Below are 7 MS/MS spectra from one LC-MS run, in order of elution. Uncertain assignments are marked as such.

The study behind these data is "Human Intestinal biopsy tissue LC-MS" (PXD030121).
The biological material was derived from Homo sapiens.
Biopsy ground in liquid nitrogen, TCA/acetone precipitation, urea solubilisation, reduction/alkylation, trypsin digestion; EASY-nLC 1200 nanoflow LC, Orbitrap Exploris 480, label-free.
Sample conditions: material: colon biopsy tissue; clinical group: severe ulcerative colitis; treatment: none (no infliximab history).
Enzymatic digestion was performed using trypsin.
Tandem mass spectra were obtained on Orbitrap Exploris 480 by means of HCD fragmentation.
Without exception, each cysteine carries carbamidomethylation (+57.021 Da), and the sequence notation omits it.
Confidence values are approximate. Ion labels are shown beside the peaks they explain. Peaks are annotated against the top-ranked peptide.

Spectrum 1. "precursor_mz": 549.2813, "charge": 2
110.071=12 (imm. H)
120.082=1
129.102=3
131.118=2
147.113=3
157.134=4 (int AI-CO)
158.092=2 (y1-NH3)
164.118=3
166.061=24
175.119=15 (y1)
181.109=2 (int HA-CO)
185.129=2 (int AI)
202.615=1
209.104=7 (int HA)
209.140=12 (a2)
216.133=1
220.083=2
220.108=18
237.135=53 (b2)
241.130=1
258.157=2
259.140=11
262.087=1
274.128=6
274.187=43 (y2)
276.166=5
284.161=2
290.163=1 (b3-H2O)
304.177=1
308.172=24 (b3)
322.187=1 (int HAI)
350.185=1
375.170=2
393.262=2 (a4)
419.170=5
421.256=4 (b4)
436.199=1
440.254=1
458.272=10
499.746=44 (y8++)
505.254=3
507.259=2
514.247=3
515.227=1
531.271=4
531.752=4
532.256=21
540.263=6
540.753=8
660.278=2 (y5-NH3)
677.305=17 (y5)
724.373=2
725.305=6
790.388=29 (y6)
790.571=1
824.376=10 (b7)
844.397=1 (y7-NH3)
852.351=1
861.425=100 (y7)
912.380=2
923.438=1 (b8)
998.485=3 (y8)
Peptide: VHAIQCDVR
Certainty: 0.99
Other possibilities: none in contention
PTMs: only the fixed ones
Mass error: +3.0 ppm
Share of listed intensity explained: 69%
Neutral mass: 1096.548 Da
Order not fixed by the main ion series: Q5-D7

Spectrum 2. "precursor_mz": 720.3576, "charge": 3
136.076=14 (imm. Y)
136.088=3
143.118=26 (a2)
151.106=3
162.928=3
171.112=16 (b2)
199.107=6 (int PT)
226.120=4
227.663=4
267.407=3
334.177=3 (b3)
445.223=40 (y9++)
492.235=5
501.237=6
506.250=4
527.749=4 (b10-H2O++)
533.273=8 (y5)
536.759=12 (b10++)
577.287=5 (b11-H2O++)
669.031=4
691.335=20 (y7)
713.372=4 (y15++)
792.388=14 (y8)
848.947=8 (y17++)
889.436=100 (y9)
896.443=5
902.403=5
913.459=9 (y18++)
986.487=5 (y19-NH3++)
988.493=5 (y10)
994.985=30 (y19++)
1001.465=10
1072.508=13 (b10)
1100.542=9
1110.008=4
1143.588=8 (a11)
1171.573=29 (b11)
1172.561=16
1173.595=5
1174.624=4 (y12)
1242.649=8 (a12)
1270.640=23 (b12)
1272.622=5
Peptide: AVYEDRPPGSVVPTSAAEASR
Certainty: 0.99
Other possibilities: none in contention
PTMs: none
Mass error: -6.7 ppm
Share of listed intensity explained: 81%
Neutral mass: 2158.051 Da
Order not fixed by the main ion series: A1-V2, D5-R6, P7-G9, S15-A16, A17-R21

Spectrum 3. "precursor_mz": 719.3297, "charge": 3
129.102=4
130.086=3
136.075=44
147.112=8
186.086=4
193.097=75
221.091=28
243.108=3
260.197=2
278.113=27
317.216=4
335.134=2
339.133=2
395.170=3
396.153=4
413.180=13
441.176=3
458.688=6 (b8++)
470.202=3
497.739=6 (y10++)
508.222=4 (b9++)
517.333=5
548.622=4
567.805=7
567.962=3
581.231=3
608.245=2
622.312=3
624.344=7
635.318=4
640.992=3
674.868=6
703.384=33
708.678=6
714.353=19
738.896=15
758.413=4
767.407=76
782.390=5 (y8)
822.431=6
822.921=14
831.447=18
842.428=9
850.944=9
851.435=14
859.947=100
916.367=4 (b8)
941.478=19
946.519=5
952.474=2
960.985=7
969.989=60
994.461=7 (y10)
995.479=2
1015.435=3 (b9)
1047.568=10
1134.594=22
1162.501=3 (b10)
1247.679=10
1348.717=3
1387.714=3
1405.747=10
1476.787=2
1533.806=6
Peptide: [Gln->pyro-Glu]-QCEAHLGHVFPDGPGPNGQR
Certainty: 0.60
Other possibilities: other, probability 0.40
Neutral mass: 2154.967 Da

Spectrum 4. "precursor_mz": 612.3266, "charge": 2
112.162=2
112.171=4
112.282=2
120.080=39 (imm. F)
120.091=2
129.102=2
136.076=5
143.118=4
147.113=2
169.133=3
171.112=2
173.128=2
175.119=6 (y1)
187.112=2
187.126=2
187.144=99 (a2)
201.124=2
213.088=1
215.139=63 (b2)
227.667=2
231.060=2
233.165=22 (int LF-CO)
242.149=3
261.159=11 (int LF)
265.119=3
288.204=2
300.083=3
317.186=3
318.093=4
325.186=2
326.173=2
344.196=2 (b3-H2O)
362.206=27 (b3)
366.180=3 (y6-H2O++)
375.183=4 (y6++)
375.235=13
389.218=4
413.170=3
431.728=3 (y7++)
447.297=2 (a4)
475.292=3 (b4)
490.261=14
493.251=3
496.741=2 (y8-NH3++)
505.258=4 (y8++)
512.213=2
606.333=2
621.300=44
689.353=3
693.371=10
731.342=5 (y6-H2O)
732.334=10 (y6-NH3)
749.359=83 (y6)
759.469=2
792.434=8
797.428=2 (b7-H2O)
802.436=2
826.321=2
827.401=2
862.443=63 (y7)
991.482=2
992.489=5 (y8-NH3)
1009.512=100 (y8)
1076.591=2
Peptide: TLFIPENSFR
Certainty: 0.90
Other possibilities: none in contention
PTMs: none
Mass error: +3.3 ppm
Share of listed intensity explained: 76%
Neutral mass: 1222.639 Da
Order not fixed by the main ion series: T1-L2, P5-F9

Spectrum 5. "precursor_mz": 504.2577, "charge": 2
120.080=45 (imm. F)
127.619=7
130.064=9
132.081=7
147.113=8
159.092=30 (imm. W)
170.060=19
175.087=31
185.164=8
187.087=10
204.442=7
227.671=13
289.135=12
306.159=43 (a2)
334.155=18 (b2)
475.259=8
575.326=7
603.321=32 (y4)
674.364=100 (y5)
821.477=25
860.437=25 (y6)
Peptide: FWAWLER
Certainty: 0.90
Other possibilities: none in contention
PTMs: none
Mass error: -1.6 ppm
Share of listed intensity explained: 63%
Neutral mass: 1006.501 Da
Order not fixed by the main ion series: W4-R7

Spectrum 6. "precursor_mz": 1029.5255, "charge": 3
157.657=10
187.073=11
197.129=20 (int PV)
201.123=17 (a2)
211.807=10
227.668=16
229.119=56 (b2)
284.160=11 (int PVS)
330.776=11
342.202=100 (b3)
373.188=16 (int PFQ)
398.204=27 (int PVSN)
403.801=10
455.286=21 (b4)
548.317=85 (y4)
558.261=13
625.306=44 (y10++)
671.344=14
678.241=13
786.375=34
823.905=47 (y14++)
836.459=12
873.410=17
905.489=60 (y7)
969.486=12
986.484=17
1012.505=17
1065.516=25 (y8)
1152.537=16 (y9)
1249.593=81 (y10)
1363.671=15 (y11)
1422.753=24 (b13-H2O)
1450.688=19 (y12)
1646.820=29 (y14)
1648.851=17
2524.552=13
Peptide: DILLPFQGQLDSIPVSNPSCPM[Oxidation]IPLYR
Certainty: 0.90
Other possibilities: none in contention
PTMs: oxidation on M22
Mass error: -2.3 ppm
Share of listed intensity explained: 74%
Neutral mass: 3085.555 Da
Order not fixed by the main ion series: D1-I2, P5-I13, P14-V15, P21-I23, P24-R27

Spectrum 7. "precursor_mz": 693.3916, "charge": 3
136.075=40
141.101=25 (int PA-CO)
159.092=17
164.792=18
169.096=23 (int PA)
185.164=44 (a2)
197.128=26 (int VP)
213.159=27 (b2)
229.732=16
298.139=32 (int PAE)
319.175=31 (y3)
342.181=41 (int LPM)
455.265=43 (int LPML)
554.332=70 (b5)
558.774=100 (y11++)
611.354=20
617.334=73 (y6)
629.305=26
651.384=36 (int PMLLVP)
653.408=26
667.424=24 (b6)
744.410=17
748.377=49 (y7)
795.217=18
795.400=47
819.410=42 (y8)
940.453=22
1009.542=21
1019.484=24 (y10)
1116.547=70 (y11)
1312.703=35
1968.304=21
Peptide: VLPMLLVPVPAEAMGQLGSR
Certainty: 0.90
Other possibilities: none in contention
PTMs: none
Mass error: +4.9 ppm
Share of listed intensity explained: 69%
Neutral mass: 2077.153 Da
Order not fixed by the main ion series: V1-L2, P3-L5, V7-V9, A11-E12, G15-L17, G18-R20